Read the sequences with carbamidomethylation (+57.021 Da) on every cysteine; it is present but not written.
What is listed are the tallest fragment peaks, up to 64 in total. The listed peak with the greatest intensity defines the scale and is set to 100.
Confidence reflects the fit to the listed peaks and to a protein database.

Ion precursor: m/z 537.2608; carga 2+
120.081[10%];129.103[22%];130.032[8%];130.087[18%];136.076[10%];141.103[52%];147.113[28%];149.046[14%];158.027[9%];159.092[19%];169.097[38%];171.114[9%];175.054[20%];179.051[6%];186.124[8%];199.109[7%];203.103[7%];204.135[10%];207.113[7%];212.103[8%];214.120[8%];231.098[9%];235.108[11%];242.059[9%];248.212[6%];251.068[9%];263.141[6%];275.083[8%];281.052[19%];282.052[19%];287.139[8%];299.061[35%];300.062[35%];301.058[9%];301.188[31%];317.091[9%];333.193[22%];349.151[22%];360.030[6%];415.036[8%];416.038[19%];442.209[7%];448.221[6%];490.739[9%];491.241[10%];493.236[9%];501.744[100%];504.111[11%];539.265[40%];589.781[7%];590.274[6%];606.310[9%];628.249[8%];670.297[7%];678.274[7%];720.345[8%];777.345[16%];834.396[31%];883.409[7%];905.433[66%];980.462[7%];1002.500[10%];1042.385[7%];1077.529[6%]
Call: APANNCIWK - 0.99
Mods: only the fixed ones
Calculated monoisotopic mass: 1072.5124 Da
Mass error: -5.0 ppm
Explained intensity: 45%
Bond coverage: 8 of 8
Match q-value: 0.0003
Protein: DNA, SC003 (AO090003000833, Q2UKF1)
Protein positions: 316-324
Observed mass: 1072.507 Da
Order not shown by the fragments: none
Identified fragments:
147.113  y1+ +K
333.193  y2+ +W
606.310  y4+ +CI
720.345  y5+ +N
834.396  y6+ +N
905.433  y7+ +A
1002.500  y8+ +P
501.744  y8++
169.097  b2+ +AP
628.249  b6+
129.103  y1-H2O+
130.087  y1-NH3+
493.236  y8-NH3++
141.103  a2+
275.083  internal-NC
670.297  internal-PANNCI
159.092  imm W

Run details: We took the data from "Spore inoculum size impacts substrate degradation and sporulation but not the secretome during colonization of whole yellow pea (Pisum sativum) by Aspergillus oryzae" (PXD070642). Species listed for the study: Lathyrus oleraceus and Aspergillus oryzae RIB40. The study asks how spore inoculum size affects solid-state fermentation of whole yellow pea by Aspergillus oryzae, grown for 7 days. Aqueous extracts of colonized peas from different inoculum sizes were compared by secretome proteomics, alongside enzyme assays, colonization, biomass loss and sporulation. Experimental condition: material: aqueous extract of colonized pea; time: 7 days; medium: whole yellow pea (solid-state fermentation). The enzyme used for digestion was trypsin. Spectrometer: Orbitrap Exploris 480.